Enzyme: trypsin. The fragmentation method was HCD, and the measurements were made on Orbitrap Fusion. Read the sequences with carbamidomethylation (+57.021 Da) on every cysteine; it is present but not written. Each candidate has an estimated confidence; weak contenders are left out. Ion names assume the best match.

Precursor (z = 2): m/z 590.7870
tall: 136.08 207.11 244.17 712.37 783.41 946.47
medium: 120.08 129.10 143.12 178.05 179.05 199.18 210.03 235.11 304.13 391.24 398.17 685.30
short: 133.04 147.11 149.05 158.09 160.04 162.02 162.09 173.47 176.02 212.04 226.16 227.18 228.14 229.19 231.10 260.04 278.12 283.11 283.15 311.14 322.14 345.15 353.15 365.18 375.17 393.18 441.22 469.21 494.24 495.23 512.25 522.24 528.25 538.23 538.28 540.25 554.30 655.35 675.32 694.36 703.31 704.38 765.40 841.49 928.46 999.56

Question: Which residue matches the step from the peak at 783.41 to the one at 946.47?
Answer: The residue mass of tyrosine (Y) is 163.06, which matches the gap of 163.06.

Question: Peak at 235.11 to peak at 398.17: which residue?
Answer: Gap of 163.06 observed, consistent with residue mass 163.06 for tyrosine (Y).

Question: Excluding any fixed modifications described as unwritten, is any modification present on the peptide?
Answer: The answer is no.

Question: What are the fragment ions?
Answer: y1 +K (147.11); y2 +P (244.17); y3 +F (391.24); y4 +Y (554.30); y5 +T (655.35); y6 +G (712.37); y7 +A (783.41); y8 +Y (946.47); b2 +SF (235.11); b3 +Y (398.17); b4 +A (469.21); y1-H2O (129.10); y2-H2O (226.16); y6-H2O (694.36); y7-H2O (765.40); y8-H2O (928.46); a2 (207.11); a4 (441.22); internal-FY-CO (283.15); internal-GTY-H2O (304.13); internal-FY (311.14); internal-GTY (322.14); internal-YAGT (393.18); Imm-F (120.08); Imm-Y (136.08)

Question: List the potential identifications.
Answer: SFYAGTYFPK (prob. 99%)

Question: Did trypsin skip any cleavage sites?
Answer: Missed sites: 0.